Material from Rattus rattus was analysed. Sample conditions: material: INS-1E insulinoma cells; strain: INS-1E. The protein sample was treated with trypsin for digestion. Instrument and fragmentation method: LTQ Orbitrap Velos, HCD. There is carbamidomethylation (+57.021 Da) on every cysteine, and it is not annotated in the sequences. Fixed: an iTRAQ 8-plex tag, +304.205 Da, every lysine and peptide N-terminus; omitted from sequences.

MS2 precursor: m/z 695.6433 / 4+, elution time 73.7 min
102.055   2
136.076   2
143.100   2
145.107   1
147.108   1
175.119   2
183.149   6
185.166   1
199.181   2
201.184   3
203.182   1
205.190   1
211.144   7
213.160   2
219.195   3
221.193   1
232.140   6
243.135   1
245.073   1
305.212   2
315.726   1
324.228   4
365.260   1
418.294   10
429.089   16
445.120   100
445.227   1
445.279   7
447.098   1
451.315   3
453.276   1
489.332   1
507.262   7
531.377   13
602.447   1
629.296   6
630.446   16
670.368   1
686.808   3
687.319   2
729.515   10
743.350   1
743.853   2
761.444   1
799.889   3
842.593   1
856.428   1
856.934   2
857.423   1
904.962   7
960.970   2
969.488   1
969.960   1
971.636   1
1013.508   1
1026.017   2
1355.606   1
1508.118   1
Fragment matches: 175.119 [y1] | 232.140 [y2] | 1013.508 [y8] | 507.262 [y8^2] | 629.296 [y10^2] | 686.808 [y11^2] | 743.350 [y12^2] | 799.889 [y13^2] | 856.428 [y14^2] | 904.962 [y15^2] | 969.488 [y16^2] | 1026.017 [y17^2] | 418.294 [b1] | 531.377 [b2] | 630.446 [b3] | 729.515 [b4] | 842.593 [b5] | 971.636 [b6] | 670.368 [y6-17] | 1355.606 [y11-17] | 960.970 [y16-17^2] | 602.447 [a3] | 324.228 [internal-PLL] | 453.276 [internal-IEPL] | 102.055 [immonium E] | 136.076 [immonium Y] | 305.212 [intact tag] | 687.319 [y11^2 13C] | 743.853 [y12^2 13C] | 856.934 [y14^2 13C] | 857.423 [y14^2 13C2]
Candidate sequences:
1) ILVVIEPLLIDEDYYARVEGR: firm, 99%
Modified residues: only the fixed ones; Molecular formula: C121[13C]7H207N30[15N]O37; Theoretical neutral mass: 2778.5474 Da; Intensity explained: 40%; Cleavages seen: 14 of 20; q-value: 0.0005; Protein match: Splicing factor 3B subunit 1 (Sf3b1, G3V7T6); Residues: 574-594; Order not fixed by the main ion series: E12-D13, Y14-E19